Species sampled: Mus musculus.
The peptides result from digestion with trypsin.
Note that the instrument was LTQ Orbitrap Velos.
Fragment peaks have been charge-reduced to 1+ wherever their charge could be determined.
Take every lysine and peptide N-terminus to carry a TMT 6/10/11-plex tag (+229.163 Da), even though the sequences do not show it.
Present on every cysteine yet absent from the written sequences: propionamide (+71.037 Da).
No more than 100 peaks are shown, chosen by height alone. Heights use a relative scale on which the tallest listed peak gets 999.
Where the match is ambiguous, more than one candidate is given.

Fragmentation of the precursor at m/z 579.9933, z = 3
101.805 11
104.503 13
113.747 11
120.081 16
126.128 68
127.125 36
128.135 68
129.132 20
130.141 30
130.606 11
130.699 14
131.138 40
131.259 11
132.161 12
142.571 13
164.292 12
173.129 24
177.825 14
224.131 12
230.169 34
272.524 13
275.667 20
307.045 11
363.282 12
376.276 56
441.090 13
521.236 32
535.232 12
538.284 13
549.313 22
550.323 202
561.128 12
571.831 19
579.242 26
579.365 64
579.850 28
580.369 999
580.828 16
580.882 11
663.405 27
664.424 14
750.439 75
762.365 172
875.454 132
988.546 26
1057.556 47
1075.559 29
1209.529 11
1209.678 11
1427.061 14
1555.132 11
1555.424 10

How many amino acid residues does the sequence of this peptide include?
11 amino acid residues.

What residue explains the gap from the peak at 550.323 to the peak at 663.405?
Peak-to-peak difference 113.082; matches leucine or isoleucine (L/I), residue mass 113.084.

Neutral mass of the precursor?
In daltons, 1736.958, from (m/z − 1.00728) × 3.

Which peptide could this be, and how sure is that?
- VCGSN(deam)LLSICK, 95%

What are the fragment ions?
- 550.323: y2
- 762.365: b5
- 875.454: b6
- 750.439: y4
- 126.128: reporter ion
- 128.135: reporter ion
- 376.276: y1
- 1057.556: b8-H2O
- 131.138: reporter ion
- 127.125: reporter ion
- 230.169: cleaved tag
- 130.141: reporter ion
- 1075.559: b8
- 663.405: y3
- 988.546: b7
- 129.132: reporter ion
- 275.667: y2^2

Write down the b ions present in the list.
b5, b6, b7 and b8.

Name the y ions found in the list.
y1, y2, y3 and y4.

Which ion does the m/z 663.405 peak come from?
Assignment for m/z 663.405: y3, i.e. the last 3 residues (ICK), charge 1+.